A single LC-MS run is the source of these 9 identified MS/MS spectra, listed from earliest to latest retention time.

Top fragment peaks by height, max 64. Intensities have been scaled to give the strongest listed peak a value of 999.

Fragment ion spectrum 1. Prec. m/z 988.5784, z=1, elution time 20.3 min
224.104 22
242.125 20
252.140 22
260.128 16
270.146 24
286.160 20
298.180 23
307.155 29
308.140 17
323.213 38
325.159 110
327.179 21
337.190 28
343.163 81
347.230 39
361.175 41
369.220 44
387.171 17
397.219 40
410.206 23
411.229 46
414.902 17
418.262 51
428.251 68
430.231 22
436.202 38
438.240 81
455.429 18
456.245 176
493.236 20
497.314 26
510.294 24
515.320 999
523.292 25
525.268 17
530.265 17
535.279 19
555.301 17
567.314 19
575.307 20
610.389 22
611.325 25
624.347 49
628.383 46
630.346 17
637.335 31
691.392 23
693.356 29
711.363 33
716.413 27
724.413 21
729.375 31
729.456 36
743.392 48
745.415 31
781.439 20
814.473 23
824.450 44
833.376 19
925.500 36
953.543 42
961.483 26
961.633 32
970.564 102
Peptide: GTTTLPATVK (99%)
Protein: Host cell factor 1 (HCFC1, P51610) | Stretches of unproven order: G1-T3, V9-K10
What each peak is:
ion	m/z
internal PAT-H2O	252.140
b3	260.128
internal PAT	270.146
y3	347.230
b4	361.175
internal PATV	369.220
y4	418.262
b5-H2O	456.245
y5-H2O	497.314
y5	515.320
y6-H2O	610.389
b7-H2O	624.347
y6	628.383
y7	729.456
b8	743.392
b9-H2O	824.450
prec-H2O	970.564

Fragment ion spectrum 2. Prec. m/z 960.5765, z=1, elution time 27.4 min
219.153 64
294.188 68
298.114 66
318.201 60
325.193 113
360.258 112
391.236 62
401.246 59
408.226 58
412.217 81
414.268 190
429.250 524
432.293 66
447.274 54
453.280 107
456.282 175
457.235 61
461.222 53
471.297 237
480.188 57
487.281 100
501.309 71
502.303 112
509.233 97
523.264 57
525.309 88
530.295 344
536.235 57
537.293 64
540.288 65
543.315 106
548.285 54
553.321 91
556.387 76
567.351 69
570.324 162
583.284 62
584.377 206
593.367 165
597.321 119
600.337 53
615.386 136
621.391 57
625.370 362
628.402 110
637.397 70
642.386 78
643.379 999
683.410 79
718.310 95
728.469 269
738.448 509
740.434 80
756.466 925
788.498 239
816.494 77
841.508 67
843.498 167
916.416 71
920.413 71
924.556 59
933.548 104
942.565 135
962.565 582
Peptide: TAKQTLISV (99%)
Protein: SUN domain-containing ossification factor (SUCO, Q9UBS9) | Stretches of unproven order: T1-A2, K3-Q4
What each peak is:
ion	m/z
y3	318.201
b4-NH3	412.217
b4	429.250
internal QTLI	456.282
internal KQTL	471.297
a5	502.303
b5	530.295
a6	615.386
b6-H2O	625.370
y6-H2O	642.386
b6	643.379
a7	728.469
b7-H2O	738.448
b7	756.466
y7	788.498
y8-H2O	841.508
b8	843.498
prec-H2O	942.565

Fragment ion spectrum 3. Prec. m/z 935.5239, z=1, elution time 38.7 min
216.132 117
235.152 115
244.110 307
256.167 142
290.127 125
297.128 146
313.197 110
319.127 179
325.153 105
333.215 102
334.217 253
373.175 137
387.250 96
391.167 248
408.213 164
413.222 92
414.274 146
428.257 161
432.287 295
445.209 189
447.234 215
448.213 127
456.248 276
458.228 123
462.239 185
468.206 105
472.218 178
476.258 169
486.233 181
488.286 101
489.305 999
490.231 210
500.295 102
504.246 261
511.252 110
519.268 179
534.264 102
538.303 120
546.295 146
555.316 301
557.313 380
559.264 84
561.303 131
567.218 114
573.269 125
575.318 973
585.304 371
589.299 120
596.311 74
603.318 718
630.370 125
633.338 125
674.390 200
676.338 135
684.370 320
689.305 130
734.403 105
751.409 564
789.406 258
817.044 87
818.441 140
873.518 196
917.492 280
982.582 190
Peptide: ALFDGVVSK (99%)
Protein: Translation factor GUF1, mitochondrial (GUF1, Q8N442) | Stretches of unproven order: A1-L2, F3-D4, V7-S8
What each peak is:
ion	m/z
y2-H2O	216.132
internal GVV	256.167
y3	333.215
y4-H2O	414.274
y4	432.287
b4	447.234
a5	476.258
b5-H2O	486.233
y5	489.305
b5	504.246
a6	575.318
b6-H2O	585.304
b6	603.318
b7-H2O	684.370
y7	751.409
b8	789.406
prec-H2O	917.492

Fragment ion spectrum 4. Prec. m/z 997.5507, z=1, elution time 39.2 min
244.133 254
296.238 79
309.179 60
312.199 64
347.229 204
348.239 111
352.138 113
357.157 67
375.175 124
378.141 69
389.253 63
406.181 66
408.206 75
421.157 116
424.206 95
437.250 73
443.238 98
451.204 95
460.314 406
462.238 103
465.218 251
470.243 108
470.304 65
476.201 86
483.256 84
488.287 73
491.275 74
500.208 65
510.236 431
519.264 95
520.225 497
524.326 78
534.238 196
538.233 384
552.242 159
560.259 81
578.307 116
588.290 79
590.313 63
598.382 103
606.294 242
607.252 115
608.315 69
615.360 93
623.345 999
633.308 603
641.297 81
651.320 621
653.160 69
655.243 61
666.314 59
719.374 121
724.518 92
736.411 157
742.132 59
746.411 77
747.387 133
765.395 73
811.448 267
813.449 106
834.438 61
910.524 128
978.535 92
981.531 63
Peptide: SVGMYLISK (99%)
Protein: Asparagine synthetase [glutamine-hydrolyzing] (ASNS, P08243) | Stretches of unproven order: I7-K9
What each peak is:
ion	m/z
b3	244.133
y3	347.229
internal GMY	352.138
b4-H2O	357.157
b4	375.175
internal VGMY	451.204
y4	460.314
internal GMYL	465.218
a5	510.236
b5-H2O	520.225
b5	538.233
b6-H2O	633.308
b6	651.320
y6-H2O	736.411
b7-H2O	746.411
y7	811.448
y8	910.524

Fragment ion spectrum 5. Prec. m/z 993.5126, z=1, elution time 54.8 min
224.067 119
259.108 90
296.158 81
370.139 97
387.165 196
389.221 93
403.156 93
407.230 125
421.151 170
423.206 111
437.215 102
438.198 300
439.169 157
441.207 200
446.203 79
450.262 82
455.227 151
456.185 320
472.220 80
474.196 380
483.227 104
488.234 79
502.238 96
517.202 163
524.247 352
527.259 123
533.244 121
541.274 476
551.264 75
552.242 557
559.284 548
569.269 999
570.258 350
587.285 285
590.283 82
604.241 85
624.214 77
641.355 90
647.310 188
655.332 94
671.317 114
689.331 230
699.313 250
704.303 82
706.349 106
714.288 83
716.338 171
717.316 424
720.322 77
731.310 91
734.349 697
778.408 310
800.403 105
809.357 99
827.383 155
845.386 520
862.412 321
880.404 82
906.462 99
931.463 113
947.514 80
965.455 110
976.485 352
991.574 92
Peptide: SQGNSIFQI (99%)
Protein: Inosine-5'-monophosphate dehydrogenase 2 (IMPDH2, P12268) | Stretches of unproven order: G3-N4
What each peak is:
ion	m/z
internal GNS	259.108
b4-NH3	370.139
b4	387.165
y3-H2O	389.221
y3	407.230
a5	446.203
b5-H2O	456.185
b5	474.196
a6	559.284
b6-H2O	569.269
b6-NH3	570.258
b6	587.285
a7	706.349
b7-H2O	716.338
b7-NH3	717.316
b7	734.349
y7	778.408
b8-NH3	845.386
b8	862.412
y8	906.462
prec-NH3	976.485

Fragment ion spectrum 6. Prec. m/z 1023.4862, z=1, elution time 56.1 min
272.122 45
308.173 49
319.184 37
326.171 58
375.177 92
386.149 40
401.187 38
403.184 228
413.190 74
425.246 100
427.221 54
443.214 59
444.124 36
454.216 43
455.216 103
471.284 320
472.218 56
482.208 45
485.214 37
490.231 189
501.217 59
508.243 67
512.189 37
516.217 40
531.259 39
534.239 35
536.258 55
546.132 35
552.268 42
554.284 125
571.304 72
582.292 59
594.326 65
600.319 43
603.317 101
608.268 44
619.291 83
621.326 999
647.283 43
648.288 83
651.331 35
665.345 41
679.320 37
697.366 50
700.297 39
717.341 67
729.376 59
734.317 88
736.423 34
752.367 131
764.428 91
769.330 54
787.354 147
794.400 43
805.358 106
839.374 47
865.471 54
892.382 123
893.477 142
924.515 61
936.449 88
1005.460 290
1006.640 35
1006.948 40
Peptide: SPSMPFSASL (99%)
Protein: Zinc finger CCCH domain-containing protein 7A (ZC3H7A, Q8IWR0) | Stretches of unproven order: P5-F6
What each peak is:
ion	m/z
b3	272.122
internal PSMP	413.190
b5-H2O	482.208
internal PFSAS	490.231
y6-H2O	603.317
a6	619.291
y6	621.326
b6	647.283
b7	734.317
y7	752.367
b8-H2O	787.354
b8	805.358
y8	839.374
b9	892.382
y9	936.449
prec-H2O	1005.460

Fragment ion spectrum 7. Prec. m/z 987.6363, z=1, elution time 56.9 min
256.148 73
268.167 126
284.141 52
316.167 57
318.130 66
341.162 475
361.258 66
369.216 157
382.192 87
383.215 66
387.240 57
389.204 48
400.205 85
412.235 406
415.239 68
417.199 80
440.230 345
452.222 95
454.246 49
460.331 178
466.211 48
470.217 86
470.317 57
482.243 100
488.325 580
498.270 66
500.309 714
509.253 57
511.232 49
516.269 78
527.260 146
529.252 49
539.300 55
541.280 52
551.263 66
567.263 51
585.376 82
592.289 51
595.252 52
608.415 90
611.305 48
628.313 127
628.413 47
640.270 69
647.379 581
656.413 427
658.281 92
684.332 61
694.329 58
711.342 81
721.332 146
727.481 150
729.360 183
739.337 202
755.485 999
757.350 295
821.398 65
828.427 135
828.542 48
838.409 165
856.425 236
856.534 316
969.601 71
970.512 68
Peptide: KLVFPAVTI (99%)
Protein: Epithelial sodium channel subunit alpha (SCNN1A, P37088) | Stretches of unproven order: K1-V3
What each peak is:
ion	m/z
internal PAV	268.167
internal FPA	316.167
internal PAVT	369.216
internal VFPA	415.239
a4	460.331
b4-H2O	470.317
b4	488.325
y5	500.309
b5	585.376
a6	628.413
y6	647.379
b6	656.413
a7	727.481
b7	755.485
a8	828.542
b8	856.534

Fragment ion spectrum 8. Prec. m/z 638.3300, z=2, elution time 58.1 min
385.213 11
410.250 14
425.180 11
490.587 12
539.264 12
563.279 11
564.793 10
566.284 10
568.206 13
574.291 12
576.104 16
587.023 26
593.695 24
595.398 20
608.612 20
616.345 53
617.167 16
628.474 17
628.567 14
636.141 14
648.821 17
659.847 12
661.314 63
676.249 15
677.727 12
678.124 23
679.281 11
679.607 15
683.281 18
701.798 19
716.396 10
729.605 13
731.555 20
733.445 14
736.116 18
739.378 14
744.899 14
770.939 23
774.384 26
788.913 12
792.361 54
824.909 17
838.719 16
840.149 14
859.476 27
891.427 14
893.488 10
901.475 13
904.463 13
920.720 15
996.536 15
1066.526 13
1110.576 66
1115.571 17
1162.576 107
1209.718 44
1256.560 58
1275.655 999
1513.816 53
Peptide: LPYQLPFHNF (90%)
Protein: Protein NLRC5 (NLRC5, Q86WI3) | Stretches of unproven order: P2-L5, P6-F7
What each peak is:
ion	m/z
y5	661.314
b7	859.476
b8	996.536
b9	1110.576
y9	1162.576
prec	1275.655

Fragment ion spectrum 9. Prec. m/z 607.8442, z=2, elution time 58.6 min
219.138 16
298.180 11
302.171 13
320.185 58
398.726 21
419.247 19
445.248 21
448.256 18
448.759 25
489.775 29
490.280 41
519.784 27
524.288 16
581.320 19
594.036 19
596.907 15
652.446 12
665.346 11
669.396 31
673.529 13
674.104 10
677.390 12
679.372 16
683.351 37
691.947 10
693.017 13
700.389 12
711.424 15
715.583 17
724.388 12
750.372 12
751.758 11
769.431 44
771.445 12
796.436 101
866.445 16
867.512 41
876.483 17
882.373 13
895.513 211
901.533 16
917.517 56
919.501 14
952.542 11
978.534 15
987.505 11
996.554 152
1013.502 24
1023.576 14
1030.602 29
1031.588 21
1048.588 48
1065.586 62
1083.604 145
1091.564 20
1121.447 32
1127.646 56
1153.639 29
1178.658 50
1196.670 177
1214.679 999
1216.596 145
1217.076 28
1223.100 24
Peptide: SPIFTHLVTSL (99%)
Protein: Cystic fibrosis transmembrane conductance regulator (CFTR, P13569) | Stretches of unproven order: none
What each peak is:
ion	m/z
y2	219.138
b3	298.180
y3-H2O	302.171
y3	320.185
b7^2	398.726
y4	419.247
b4	445.248
b8^2	448.256
b9-H2O^2	489.775
b6-H2O	665.346
y6	669.396
b6	683.351
b7	796.436
a8	867.512
b8	895.513
y8	917.517
b9-H2O	978.534
b9	996.554
y9	1030.602
y9+i	1031.588
b10-H2O	1065.586
b10	1083.604
y10	1127.646
prec	1214.679

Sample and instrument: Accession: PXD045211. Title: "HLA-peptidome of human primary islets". Organism(s): Homo sapiens. Sample conditions: material: pancreatic islets; clinical group: non-diabetic donor; treatment: none (untreated); extract: HLA class I-bound peptides (W6/32 immunoprecipitation). Peptides analyzed as is, no protease digest. Source instrument: timsTOF SCP.